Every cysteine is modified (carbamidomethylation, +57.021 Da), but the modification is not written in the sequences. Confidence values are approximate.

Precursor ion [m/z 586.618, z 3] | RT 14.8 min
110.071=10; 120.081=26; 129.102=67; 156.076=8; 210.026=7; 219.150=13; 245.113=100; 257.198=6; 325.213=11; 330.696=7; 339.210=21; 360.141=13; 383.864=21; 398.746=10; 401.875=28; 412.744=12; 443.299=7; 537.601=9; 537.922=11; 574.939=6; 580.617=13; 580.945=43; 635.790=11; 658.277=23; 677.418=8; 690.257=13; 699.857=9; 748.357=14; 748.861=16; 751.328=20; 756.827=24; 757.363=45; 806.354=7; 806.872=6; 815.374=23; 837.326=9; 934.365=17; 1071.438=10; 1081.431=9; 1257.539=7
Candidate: KKSVPHFSDEDKDPE [very high]
Modified residues: none
Molecular formula: C76H116N20O28
Bond coverage: 7 of 14
Taxon: Homo sapiens
Ion assignments: 110.071 = Imm-H, 120.081 = Imm-F, 129.102 = b2++, 245.113 = y2, 257.198 = b2, 330.696 = b6-NH3++, 339.210 = b6++, 360.141 = y3, 412.744 = b7++, 443.299 = b4, 580.617 = p-H2O+++, 580.945 = p-NH3+++, 658.277 = y11++, 699.857 = b12++, 748.357 = b13-H2O++, 748.861 = b13-NH3++, 751.328 = y13++, 757.363 = b13++, 815.374 = y14++, 934.365 = y8, 1081.431 = y9

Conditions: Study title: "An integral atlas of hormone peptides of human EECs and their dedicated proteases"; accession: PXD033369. Organism(s): Homo sapiens. Lysates: urea lysis, methanol/chloroform peptide extraction; supernatants acidified. Reduction/alkylation, Oasis HLB SPE. Nano-LC C18 (Poroshell 50 cm), 95 min gradient, Orbitrap Exploris 480 DDA, stepped HCD. Sample details: genotype: CPE knockout. Protease: none. The spectra were recorded on Orbitrap Exploris 480.